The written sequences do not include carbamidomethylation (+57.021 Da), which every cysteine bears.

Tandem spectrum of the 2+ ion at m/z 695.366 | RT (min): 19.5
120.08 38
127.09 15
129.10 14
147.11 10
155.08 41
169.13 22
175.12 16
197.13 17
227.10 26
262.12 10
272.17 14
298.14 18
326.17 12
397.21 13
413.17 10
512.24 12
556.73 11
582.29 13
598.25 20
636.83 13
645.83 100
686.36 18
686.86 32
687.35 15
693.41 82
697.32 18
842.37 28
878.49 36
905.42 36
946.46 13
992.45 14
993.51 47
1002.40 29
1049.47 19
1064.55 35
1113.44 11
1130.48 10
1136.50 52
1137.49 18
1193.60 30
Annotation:
- a2, 169.13
- y1, 175.12
- b2, 197.13
- internal PE, 227.10
- y2, 272.17
- internal PEA, 298.14
- b3, 326.17
- b4, 397.21
- internal PEAN(deam), 413.17
- b5, 512.24
- internal PEAN(deam)GQ, 598.25
- y12-H2O^2, 636.83
- y12^2, 645.83
- precursor-H2O^2, 686.36
- y6, 693.41
- b7, 697.32
- y8, 878.49
- y9, 993.51
- y10, 1064.55
- y11, 1193.60
Putative peptide: VPEAN(deam)GQPPVQPR
How sure: 90%
Theoretical neutral mass: 1388.7048 Da
Matched intensity: 57%
Backbone bonds with an ion: 8 of 12
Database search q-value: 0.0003
From protein: Solute carrier family 38 member 10 (Slc38a10, Q5I012)
Location: 576-588
Neutral mass: 1388.717 Da

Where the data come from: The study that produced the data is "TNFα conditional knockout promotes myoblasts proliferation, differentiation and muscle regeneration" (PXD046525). The biological material was derived from Mus musculus. Cleaved with trypsin. Instrument: Orbitrap Exploris 480 (fragmentation by HCD).